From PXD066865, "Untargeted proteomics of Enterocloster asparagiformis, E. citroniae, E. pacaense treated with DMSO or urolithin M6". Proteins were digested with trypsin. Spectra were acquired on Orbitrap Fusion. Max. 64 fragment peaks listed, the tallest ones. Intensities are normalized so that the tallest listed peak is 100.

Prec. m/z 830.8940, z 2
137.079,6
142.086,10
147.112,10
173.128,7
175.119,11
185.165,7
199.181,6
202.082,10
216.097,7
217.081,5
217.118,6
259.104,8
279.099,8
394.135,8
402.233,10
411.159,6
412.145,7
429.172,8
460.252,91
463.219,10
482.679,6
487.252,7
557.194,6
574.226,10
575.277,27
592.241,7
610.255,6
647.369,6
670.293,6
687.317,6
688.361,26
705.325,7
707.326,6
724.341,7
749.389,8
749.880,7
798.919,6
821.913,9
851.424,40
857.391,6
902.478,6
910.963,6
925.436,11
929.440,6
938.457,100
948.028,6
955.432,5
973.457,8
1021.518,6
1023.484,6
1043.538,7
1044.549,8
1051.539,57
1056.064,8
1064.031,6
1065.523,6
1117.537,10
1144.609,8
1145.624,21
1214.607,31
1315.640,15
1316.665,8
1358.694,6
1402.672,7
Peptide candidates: {"SNGSTYLSYIDPTSR": "near certain"}
Mods: none
Calculated mass: 1659.7740 Da
Cleavages seen: 11 of 14
Protein match: ABC transporter substrate-binding protein (WMQ36_00060, A0ABV1CZ05)
Position in protein: 215-229
Measured neutral mass: 1659.773 Da
Identified fragments: y1 175.119, y4 460.252, y5 575.277, y6 688.361, y7 851.424, y8 938.457, y9 1051.539, y10 1214.607, y11 1315.640, y12 1402.672, b2 202.082, b3 259.104, b5-H2O 429.172, b6-H2O 592.241, b7-H2O 705.325